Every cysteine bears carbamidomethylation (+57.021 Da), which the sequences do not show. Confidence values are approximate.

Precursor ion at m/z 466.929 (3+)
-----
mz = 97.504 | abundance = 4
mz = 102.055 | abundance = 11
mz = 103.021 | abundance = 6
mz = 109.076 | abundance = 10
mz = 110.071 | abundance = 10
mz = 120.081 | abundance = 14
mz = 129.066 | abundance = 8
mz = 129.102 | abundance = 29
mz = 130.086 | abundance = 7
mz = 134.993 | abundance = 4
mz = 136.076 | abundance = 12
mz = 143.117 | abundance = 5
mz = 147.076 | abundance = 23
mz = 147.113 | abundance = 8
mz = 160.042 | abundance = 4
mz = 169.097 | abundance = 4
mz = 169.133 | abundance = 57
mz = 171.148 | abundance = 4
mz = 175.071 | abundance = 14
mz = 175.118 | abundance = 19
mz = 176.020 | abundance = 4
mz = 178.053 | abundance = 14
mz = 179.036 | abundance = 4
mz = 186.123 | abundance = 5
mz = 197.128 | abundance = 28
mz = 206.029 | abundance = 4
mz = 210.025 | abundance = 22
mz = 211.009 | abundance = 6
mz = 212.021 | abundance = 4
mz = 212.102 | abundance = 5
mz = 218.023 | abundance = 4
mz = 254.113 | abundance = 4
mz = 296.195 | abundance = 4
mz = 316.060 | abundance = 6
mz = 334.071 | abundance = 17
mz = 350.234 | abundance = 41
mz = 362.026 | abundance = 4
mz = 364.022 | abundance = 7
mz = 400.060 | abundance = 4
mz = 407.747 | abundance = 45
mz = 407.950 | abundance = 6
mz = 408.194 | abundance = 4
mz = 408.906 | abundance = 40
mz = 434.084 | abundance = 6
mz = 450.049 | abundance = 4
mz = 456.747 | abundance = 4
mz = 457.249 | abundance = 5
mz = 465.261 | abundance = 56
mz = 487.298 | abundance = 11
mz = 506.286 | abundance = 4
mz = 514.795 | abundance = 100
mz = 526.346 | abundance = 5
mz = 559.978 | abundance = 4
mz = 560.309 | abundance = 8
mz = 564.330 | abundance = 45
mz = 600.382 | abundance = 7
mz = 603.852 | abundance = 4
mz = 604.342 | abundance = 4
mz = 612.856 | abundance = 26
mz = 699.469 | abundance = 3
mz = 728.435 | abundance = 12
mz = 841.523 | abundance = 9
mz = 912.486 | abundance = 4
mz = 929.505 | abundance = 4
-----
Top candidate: SSPVVN[Deamidated]DGVVRLR (almost certain)
Formula: C59H103N19O20
Matched intensity: 61%
Cleavages seen: 7 of 12
From protein: G-rich sequence factor 1 (GRSF1, Q12849)
Residues: 243-255
Measured neutral mass: 1397.765 Da
Stretches of unproven order: G8-L12
Peaks accounted for: a2 (147.076) | int. PV-CO (169.133) | b2 (175.071) | y1 (175.118) | int. PV (197.128) | b3-H2O (254.113) | int. PVV (296.195) | y6++ (350.234) | y7++ (407.747) | y11+++ (408.906) | y8-NH3++ (456.747) | y8++ (465.261) | y9-NH3++ (506.286) | y9++ (514.795) | y4-NH3 (526.346) | y10++ (564.330) | y11-H2O++ (603.852) | y11-NH3++ (604.342) | y11++ (612.856) | y8-NH3 (912.486)

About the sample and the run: Species listed for the study: Homo sapiens and Mus musculus. Digestion of the proteins employed trypsin. The experiment used Q Exactive as its mass spectrometer.